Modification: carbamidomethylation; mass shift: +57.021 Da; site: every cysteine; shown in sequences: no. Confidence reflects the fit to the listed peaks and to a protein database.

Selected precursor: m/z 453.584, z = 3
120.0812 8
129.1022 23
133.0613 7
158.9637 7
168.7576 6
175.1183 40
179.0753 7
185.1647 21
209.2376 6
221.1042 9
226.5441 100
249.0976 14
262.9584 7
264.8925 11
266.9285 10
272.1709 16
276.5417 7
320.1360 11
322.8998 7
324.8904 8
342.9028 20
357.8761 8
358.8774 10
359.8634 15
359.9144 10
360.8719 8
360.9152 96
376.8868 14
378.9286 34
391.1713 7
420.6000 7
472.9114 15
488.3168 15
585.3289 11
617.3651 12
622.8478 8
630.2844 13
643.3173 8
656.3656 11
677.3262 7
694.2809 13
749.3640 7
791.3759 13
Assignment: NKREDVETVLR (0.90)
Formula: C56H99N19O20
Calculated mass: 1357.7314 Da
Bond coverage: 5 of 10
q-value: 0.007
Neutral mass: 1357.730 Da
Order not shown by the fragments: K2-D5, T8-L10
Fragment matches: 175.1183 y(1), 488.3168 y(4), 617.3651 y(5), 622.8478 y(10)++, 643.3173 b(5)

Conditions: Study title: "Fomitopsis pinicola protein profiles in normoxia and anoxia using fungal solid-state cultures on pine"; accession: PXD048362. This one is from Fomitopsis pinicola. Proteins were digested with trypsin. Tandem mass spectra were obtained on Orbitrap Exploris 480.